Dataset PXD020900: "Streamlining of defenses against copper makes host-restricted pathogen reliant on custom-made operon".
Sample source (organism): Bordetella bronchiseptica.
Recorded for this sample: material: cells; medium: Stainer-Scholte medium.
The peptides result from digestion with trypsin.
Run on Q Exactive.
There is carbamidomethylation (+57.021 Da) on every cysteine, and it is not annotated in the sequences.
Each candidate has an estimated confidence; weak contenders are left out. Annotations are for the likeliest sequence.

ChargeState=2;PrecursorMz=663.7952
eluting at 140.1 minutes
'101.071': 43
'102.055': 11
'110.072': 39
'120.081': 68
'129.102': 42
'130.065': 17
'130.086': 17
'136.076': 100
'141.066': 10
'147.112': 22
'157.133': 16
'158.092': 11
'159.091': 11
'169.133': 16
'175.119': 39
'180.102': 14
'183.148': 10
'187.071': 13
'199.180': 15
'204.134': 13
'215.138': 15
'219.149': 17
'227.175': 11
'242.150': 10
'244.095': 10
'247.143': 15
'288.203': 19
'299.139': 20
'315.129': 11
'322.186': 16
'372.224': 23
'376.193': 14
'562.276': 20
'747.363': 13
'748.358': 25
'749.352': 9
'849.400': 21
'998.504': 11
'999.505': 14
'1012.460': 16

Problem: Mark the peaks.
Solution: 175.119 is y1 +R, 376.193 is y3 +SN, 562.276 is y4 +W, 748.358 is y5 +W, 849.400 is y6 +T, 1012.460 is y7 +Y, 187.071 is b2 +AD, 315.129 is b3 +Q, 158.092 is y1-NH3, 101.071 is immonium Q, 136.076 is immonium Y, 159.091 is immonium W

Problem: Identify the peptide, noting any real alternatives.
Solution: ADQYTWWSNR (confident, 99%)

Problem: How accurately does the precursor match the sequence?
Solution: The error is -2.3 ppm, given a calculated m/z of 663.7967.

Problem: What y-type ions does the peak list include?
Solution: y1, y3, y4, y5, y6 and y7.

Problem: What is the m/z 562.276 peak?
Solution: That's y4 at m/z 562.276, in other words the last 4 residues (WSNR), charge 1+.